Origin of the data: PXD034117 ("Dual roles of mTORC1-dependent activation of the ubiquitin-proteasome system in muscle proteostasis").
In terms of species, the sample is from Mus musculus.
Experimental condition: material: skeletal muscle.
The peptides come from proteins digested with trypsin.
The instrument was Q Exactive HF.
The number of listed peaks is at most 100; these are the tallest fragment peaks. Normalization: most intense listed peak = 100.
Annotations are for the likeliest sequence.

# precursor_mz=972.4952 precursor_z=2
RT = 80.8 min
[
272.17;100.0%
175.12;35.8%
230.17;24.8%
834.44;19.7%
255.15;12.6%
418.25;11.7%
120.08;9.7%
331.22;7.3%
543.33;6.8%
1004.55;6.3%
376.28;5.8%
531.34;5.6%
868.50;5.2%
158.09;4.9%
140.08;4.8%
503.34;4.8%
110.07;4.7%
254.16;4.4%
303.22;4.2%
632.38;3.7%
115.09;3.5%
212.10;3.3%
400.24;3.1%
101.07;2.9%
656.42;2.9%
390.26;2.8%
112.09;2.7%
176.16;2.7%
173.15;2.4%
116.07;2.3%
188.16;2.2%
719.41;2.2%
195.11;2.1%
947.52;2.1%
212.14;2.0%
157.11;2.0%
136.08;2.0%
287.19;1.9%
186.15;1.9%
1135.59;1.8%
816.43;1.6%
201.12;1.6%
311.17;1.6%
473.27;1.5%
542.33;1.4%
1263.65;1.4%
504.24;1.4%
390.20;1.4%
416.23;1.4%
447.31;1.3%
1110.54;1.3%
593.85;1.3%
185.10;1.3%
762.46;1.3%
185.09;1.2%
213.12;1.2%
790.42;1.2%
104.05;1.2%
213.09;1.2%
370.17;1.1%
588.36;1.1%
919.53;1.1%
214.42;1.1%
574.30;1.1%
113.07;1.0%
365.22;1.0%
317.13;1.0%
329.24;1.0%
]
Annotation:
mz,ion
175.12,y1
272.17,y2
1110.54,y9
331.22,b1
418.25,b2
531.34,b3
632.38,b4
719.41,b5
834.44,b6
947.52,b7
1004.55,b8
1135.59,b9
1263.65,b10
157.11,y1-H2O
158.09,y1-NH3
254.16,y2-H2O
255.15,y2-NH3
370.17,y3-NH3
400.24,b2-H2O
816.43,b6-H2O
303.22,a1
390.26,a2
503.34,a3
919.53,a7
185.09,DP-CO internal
201.12,SI internal
213.09,DP internal
317.13,GMQ internal
101.07,imm. Q
104.05,imm. M
112.09,imm. R-NH3
120.08,imm. F
230.17,cleaved tag
Candidate peptides:
- [TMT6plex]-TSITSDIGMQFFDPR (prob. 99%)
Chemical formula: C83[13C]4H135N20[15N]O27S
Theoretical neutral mass: 1942.9662 Da
Explained intensity: 78%
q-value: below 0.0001
Neutral mass: 1942.976 Da